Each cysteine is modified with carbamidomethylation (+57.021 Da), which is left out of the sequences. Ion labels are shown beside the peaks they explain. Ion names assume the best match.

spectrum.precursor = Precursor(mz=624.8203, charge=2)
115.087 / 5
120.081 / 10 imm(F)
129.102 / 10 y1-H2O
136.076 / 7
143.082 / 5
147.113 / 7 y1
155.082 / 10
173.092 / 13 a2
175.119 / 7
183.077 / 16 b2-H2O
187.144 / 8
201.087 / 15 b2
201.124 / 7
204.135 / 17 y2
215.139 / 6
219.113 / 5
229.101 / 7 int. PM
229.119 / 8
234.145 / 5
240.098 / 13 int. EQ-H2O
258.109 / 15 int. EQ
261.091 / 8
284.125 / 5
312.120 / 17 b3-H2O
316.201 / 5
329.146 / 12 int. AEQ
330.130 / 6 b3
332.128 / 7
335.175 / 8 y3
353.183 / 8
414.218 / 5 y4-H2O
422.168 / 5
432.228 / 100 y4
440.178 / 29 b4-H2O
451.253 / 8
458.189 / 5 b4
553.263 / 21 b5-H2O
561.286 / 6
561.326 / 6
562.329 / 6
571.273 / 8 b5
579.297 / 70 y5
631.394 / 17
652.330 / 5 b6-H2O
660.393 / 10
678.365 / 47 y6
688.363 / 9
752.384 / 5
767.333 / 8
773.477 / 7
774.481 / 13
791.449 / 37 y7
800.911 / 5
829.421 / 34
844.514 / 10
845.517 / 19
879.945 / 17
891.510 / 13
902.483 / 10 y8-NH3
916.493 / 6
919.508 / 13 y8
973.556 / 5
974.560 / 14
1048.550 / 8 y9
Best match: EAEQLVFPMGK 99%
Modifications: none | Calculated monoisotopic mass: 1247.6220 Da | Precursor mass error: +3.2 ppm | Intensity explained: 61% | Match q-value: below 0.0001 | Order taken from the database: E1-A2

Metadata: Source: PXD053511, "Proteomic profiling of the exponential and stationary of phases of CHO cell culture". Source species: Cricetulus griseus. Proteins were proteolysed with trypsin. Tandem mass spectra were obtained on Orbitrap Eclipse by means of HCD fragmentation.